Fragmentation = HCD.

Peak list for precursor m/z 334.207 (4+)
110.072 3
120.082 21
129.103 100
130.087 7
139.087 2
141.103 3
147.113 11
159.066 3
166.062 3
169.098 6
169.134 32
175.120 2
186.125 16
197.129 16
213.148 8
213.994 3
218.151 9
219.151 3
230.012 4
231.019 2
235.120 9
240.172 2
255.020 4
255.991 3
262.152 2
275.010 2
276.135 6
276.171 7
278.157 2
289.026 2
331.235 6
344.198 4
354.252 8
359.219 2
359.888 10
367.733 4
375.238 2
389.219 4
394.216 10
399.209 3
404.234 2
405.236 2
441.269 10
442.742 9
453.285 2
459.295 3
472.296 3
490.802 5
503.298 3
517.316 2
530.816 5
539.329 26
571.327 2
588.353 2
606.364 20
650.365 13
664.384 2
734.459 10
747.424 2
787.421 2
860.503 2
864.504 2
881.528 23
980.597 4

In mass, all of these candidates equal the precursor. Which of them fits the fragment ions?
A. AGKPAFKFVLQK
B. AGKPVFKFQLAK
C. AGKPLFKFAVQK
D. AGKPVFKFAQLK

AGKPVFKFQLAK, choice B. b and y ions matched: 5 for A, 14 for B, 5 for C and 12 for D.

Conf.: near certain
Peak labels:
120.08 imm F
129.10 y1-H2O
130.09 y1-NH3
147.11 y1
169.10 b4-NH3++
218.15 y2
331.24 y3
344.20 internal PVF
359.22 y6-NH3++
359.89 y9+++
367.73 y6++
375.24 internal VFK
389.22 internal FQL
404.23 internal KFQ
441.27 y7++
453.29 b5
459.30 y4
472.30 internal KPVF
490.80 y8++
517.32 internal KFQL
530.82 y9-NH3++
539.33 y9++
606.36 y5
734.46 y6
747.42 internal PVFKFQ
864.50 y7-NH3
881.53 y7
980.60 y8